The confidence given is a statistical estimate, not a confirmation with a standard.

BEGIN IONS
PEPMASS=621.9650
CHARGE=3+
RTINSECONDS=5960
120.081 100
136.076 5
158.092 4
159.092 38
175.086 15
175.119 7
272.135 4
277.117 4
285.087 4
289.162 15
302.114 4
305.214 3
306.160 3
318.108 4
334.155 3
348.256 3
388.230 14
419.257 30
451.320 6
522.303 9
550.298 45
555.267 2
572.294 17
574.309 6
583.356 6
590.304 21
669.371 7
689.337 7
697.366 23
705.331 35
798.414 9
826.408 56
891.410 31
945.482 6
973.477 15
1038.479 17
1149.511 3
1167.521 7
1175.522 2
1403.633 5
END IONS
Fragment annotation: y1 +R 175.12, y3 +GG 289.16, y4 +V 388.23, y5 +W(ox) 590.30, y6 +D 705.33, y7 +W 891.41, y8 +F 1038.48, y9 +E 1167.52, b1 +(tmtpro)-N 419.26, b2 +M 550.30, b3 +F 697.37, b4 +E 826.41, b5 +F 973.48, y1-NH3 158.09, y3-NH3 272.14, y9-H2O 1149.51, a2 522.30, a3 669.37, a4 798.41, a5 945.48, internal-FE 277.12, internal-WD 302.11, internal-FW-CO 306.16, internal-DW(ox) 318.11, internal-FW 334.16, F immonium 120.08, W immonium 159.09, cleaved tag 305.21
Putative IDs: {"(tmtpro)-NMFEFWDW(ox)VGGR": "80%", "(tmtpro)-NMFEFW(ox)DWVGGR": "15%"}
The doubt is over which residue is modified.
Protein match: Glucose-6-phosphate isomerase (Gpi, Q6P6V0)
Position in protein: 262-273
Observed mass: 1862.873 Da

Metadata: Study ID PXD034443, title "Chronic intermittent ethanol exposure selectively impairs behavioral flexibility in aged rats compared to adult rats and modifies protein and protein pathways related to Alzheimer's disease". Sample species: Rattus norvegicus. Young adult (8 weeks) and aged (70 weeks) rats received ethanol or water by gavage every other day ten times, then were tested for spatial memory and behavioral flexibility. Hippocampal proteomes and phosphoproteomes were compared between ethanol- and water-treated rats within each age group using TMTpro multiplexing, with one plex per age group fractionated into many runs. Sample details: material: hippocampus; time: aged (70 weeks old at start); tmt mix: ethanol gavage and water gavage rats; fraction: 14. The protease here was trypsin. What were the spectra measured on? Q Exactive HF.